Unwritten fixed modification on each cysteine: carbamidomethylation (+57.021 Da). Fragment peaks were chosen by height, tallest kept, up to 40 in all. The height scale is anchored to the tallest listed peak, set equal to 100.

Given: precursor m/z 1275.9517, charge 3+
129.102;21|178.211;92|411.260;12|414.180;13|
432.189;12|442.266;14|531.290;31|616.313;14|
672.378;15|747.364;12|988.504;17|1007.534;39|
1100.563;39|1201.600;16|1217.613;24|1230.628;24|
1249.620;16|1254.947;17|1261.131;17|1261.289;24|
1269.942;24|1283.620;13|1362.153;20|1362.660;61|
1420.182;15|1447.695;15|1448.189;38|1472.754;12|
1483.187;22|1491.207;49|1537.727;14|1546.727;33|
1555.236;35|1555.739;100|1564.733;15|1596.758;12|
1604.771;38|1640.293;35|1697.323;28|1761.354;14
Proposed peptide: no confident match

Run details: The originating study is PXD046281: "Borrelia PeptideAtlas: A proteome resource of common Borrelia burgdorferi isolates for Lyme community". Sample: Borreliella burgdorferi. The sample: run type: fraction series; strain: B31-5A4; extract: total proteome, high pH reversed-phase fractionation; fraction: fraction 1.